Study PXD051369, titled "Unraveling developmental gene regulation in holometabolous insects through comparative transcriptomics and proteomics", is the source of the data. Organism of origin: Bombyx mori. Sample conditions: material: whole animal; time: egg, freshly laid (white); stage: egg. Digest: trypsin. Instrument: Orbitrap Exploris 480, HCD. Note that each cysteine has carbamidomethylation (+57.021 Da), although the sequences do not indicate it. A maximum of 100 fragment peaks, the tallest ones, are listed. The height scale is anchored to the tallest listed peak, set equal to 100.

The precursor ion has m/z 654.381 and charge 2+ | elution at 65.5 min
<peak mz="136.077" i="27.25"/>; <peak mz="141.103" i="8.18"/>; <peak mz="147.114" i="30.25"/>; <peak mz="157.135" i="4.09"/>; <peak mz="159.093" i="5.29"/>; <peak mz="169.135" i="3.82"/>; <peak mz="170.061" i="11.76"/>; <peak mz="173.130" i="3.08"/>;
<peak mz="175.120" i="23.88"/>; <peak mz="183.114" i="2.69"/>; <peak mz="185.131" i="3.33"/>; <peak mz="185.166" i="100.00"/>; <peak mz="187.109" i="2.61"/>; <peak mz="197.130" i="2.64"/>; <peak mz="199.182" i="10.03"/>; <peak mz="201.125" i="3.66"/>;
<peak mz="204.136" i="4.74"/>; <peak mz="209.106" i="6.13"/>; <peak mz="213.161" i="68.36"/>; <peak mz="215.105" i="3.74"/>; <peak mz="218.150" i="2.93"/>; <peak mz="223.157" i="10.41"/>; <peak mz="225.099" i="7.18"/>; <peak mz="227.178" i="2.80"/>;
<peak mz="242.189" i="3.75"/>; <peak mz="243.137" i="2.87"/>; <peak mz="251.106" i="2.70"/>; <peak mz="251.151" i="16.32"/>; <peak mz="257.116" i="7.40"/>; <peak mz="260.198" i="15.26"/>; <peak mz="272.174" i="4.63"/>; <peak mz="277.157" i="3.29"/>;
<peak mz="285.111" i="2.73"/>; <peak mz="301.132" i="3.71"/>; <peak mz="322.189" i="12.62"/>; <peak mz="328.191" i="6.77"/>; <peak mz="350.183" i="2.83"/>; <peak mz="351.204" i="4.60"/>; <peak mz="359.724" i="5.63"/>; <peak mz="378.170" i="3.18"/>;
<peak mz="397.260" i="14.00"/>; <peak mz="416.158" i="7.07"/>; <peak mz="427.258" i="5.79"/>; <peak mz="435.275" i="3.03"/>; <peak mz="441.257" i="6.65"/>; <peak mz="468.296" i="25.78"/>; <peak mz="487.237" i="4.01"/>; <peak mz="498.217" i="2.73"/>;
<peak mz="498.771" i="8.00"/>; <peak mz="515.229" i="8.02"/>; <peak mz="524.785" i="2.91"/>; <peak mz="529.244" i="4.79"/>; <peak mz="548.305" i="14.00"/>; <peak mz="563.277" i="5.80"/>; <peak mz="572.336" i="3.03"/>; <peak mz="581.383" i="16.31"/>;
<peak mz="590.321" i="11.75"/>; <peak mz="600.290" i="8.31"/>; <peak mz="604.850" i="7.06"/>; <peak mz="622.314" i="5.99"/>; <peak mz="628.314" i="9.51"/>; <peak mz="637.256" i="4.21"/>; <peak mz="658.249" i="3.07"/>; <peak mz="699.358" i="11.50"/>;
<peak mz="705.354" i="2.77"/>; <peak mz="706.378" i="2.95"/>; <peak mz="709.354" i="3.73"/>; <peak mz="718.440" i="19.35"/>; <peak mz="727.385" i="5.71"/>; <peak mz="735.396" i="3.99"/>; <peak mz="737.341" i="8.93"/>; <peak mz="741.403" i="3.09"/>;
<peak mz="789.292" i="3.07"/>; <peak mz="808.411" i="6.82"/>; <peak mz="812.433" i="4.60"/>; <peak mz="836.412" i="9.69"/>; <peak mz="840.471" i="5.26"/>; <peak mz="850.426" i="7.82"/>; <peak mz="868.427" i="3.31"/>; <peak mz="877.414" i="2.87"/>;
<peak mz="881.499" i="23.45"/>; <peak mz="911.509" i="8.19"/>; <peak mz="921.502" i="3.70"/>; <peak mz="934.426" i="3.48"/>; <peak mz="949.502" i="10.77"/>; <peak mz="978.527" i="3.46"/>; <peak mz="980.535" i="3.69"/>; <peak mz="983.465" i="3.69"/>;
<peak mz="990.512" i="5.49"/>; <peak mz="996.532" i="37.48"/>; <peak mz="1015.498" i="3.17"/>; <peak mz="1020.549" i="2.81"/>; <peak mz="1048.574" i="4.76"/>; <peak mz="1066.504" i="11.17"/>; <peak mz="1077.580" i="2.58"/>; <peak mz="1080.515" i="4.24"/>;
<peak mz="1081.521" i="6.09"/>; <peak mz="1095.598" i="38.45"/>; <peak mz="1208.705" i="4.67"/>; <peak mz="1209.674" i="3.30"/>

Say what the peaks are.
[(147.114, "y1 +K"), (260.198, "y2 +L"), (397.260, "y3 +H"), (468.296, "y4 +A"), (581.383, "y5 +I"), (718.440, "y6 +H"), (359.724, "y6 2+"), (881.499, "y7 +Y"), (441.257, "y7 2+"), (996.532, "y8 +D"), (498.771, "y8 2+"), (1095.598, "y9 +V"), (548.305, "y9 2+"), (604.850, "y10 2+ +L"), (213.161, "b2 +VL"), (427.258, "b4 +VD"), (590.321, "b5 +Y"), (727.385, "b6 +H"), (840.471, "b7 +I"), (911.509, "b8 +A"), (1048.574, "b9 +H"), (524.785, "b9 2+"), (242.189, "y2-H2O"), (978.527, "y8-H2O"), (1077.580, "y9-H2O"), (185.166, "a2"), (157.135, "internal IA-CO"), (185.131, "internal IA"), (187.109, "internal VD-CO"), (209.106, "internal AH"), (215.105, "internal VD"), (223.157, "internal HI-CO"), (251.151, "internal HI"), (301.132, "internal YH"), (322.189, "internal HIA"), (328.191, "internal LVD"), (378.170, "internal VDY"), (416.158, "internal DYH"), (435.275, "internal IAHL"), (515.229, "internal VDYH"), (529.244, "internal DYHI"), (136.077, "Y immonium")]

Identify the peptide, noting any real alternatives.
VLVDYHIAHLK, probability 99%

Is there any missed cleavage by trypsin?
Count: 0.

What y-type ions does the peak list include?
y1, y2, y3, y4, y5, y6, y7, y8, y9 and y10.